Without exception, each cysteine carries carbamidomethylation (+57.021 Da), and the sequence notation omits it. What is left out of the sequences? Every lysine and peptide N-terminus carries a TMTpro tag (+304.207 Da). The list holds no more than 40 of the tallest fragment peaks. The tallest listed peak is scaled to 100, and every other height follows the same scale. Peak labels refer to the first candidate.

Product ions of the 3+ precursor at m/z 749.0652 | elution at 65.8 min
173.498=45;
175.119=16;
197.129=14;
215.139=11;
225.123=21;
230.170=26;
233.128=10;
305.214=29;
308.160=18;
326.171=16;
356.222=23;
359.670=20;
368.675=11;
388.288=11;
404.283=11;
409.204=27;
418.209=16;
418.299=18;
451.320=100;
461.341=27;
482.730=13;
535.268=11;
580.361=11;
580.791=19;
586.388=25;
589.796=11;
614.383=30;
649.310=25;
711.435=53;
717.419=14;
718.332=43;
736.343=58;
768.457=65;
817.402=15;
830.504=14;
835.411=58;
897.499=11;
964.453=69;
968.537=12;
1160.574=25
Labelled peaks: y1 451.320 | b6 964.453 | y4 768.457 | b5 835.411 | b4 736.343 | y3 711.435 | b4-18 718.332 | y2 614.383 | whole tag 305.214 | b3 649.310 | b8-18 1160.574 | y3^2+ 356.222 | b5-18 817.402 | int LT-18 197.129 | y6 968.537 | y5 897.499 | int LT 215.139 | b2 535.268
Potential peptides:
- DDNSVELTVAEGPYK	very high, 99%
Mods: only the fixed ones
Matched intensity: 62%
Order taken from the database: D1-D2, L7-V9

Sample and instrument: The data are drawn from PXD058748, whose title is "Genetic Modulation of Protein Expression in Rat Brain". The sample is from Rattus norvegicus. Conditions of this sample: material: whole brain. Peptides were produced with trypsin as the protease. Instrument: Orbitrap Fusion (fragmentation by HCD).